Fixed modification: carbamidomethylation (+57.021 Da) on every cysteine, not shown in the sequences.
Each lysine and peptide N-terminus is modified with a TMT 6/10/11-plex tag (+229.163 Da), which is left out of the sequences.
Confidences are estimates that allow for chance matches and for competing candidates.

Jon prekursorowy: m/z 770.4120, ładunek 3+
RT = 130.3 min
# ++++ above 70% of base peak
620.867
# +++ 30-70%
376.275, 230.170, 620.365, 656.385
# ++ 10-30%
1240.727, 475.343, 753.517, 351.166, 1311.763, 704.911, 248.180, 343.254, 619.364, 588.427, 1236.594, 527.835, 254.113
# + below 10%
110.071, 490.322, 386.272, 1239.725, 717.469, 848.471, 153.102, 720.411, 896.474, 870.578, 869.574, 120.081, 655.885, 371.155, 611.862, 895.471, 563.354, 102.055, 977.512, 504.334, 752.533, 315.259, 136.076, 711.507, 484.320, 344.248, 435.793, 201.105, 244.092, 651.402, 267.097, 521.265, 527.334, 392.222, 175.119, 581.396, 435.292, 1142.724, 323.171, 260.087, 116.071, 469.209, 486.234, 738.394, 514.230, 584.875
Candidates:
#1 LFETQESGDLNEELVK, very strong, 99%
Modifications: only the fixed ones
Chemical formula: C96[13C]8H167N21[15N]2O35
Monoisotopic mass: 2308.2204 Da
Bond coverage: 11 of 15
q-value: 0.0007
From protein: E3 ubiquitin-protein ligase MIB1 (Mib1, Q80SY4)
Order not shown by the fragments: S7-D9, L10-E12
Annotated peaks:
ion	m/z
y1	376.275
y2	475.343
y3	588.427
y4	717.469
b1	343.254
b2	490.322
b3	619.364
b4	720.411
b5	848.471
b6	977.512
b9	1236.594
a1	315.259
int SGD	260.087
Imm-E	102.055
Imm-F	120.081
whole tag	230.170

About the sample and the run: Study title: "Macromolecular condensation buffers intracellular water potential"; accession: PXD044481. Biological source: Mus musculus. Recorded for this sample: material: primary lung fibroblasts; tmt channels: control, hypoosmotic, hyperosmotic, low temperature, high temperature (duplicates) mixed in one run. Cleavage enzyme: trypsin. Instrument used: Q Exactive. Fragmentation used: HCD.